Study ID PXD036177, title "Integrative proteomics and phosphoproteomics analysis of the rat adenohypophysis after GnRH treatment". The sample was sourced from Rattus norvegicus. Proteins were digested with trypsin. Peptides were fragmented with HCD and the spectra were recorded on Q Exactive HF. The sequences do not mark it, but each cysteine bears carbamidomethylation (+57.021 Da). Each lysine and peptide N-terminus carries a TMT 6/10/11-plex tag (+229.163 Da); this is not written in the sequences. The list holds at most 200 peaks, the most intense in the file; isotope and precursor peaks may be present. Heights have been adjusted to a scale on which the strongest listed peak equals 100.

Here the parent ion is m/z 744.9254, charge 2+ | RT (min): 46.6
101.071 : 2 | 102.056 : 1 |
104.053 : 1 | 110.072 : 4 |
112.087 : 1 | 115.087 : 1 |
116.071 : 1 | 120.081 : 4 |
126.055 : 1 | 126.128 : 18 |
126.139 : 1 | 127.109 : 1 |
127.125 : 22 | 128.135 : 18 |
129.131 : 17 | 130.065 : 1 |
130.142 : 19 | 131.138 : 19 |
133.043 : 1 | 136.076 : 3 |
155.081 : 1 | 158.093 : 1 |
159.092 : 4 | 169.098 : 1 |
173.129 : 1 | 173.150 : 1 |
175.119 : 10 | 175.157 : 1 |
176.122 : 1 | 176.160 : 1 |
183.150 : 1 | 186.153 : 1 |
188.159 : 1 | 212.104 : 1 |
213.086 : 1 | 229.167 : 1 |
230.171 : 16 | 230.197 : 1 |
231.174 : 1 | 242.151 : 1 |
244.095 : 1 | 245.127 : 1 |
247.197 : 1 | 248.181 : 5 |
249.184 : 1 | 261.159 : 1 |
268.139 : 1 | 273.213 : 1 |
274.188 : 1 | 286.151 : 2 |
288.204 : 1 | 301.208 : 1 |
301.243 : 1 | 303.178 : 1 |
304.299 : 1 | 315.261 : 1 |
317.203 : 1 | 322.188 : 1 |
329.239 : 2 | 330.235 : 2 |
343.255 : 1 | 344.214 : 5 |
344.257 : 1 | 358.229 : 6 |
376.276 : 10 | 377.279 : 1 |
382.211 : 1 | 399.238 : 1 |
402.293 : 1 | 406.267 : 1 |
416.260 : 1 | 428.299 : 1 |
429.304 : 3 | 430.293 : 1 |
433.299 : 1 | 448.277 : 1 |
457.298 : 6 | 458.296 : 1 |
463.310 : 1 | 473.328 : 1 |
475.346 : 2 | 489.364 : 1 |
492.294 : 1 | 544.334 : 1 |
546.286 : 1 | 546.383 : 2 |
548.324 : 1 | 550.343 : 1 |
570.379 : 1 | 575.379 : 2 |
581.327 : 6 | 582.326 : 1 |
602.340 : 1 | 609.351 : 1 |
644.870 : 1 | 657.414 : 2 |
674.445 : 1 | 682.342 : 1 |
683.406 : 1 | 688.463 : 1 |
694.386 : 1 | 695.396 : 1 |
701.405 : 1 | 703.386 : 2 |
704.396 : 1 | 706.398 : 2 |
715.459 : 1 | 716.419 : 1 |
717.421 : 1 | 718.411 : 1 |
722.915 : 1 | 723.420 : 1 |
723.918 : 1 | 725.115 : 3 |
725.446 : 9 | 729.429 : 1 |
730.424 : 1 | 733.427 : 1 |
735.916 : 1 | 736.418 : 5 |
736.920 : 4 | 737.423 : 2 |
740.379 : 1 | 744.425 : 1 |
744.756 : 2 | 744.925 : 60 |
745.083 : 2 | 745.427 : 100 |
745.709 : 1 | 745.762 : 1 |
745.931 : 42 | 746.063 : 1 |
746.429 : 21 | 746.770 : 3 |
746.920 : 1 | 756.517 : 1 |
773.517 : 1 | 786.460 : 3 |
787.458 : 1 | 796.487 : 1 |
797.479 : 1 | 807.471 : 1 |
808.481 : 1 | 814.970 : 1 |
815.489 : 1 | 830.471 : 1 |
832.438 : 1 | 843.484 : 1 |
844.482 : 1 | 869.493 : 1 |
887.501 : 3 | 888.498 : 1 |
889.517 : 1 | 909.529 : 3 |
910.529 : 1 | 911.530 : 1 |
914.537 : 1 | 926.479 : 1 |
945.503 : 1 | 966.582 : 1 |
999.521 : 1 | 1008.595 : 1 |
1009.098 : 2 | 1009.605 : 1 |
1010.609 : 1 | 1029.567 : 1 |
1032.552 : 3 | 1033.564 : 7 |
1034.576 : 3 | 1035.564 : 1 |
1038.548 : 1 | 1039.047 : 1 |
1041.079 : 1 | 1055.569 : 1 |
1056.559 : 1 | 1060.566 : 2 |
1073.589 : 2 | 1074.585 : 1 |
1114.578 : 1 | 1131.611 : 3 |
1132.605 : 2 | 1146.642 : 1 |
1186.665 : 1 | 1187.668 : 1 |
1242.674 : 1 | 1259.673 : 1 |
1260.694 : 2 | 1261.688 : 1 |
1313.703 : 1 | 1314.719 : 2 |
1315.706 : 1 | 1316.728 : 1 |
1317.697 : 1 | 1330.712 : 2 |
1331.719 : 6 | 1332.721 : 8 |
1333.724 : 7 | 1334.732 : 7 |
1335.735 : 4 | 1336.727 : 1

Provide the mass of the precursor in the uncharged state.
1487.836 Da, the result of (m/z minus 1.00728) times 2.

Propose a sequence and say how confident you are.
#1 QVSLETWLQR [99%]

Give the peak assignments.
175.119 is y1; 303.178 is y2; 416.260 is y3; 602.340 is y4; 703.386 is y5; 832.438 is y6; 945.503 is y7; 1032.552 is y8; 1131.611 is y9; 358.229 is b1; 457.298 is b2; 544.334 is b3; 657.414 is b4; 786.460 is b5; 887.501 is b6; 1073.589 is b7; 1186.665 is b8; 1314.719 is b9; 158.093 is y1-NH3; 286.151 is y2-NH3; 399.238 is y3-NH3; 1114.578 is y9-NH3; 869.493 is b6-H2O; 1055.569 is b7-H2O; 1056.559 is b7-NH3; 330.235 is a1; 429.304 is a2; 735.916 is precursor-H2O(2+); 736.418 is precursor-NH3(2+); 744.925 is precursor(2+); 101.071 is Imm-Q; 102.056 is Imm-E; 112.087 is Imm-R-NH3; 159.092 is Imm-W; 230.171 is tag ion; 126.128 is tag reporter; 127.125 is tag reporter; 128.135 is tag reporter; 129.131 is tag reporter; 130.142 is tag reporter; 131.138 is tag reporter; 176.122 is y1 isotope; 231.174 is tag ion isotope; 736.920 is precursor-NH3(2+) isotope; 737.423 is precursor-NH3(2+) 2nd isotope; 745.427 is precursor(2+) isotope; 745.931 is precursor(2+) 2nd isotope; 746.429 is precursor(2+) 3rd isotope; 787.458 is b5 isotope; 888.498 is b6 isotope; 1074.585 is b7 isotope; 1132.605 is y9 isotope; 1187.668 is b8 isotope

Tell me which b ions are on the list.
b1, b2, b3, b4, b5, b6, b7, b8 and b9.

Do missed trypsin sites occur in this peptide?
Zero missed sites.

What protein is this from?
Signal transducer and activator of transcription 5A (Stat5a, Q62771), residues 208 to 217; it is shared, with other genes numbering 1.

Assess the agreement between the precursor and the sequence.
Theoretical m/z = 744.9222, thus error = +4.2 ppm.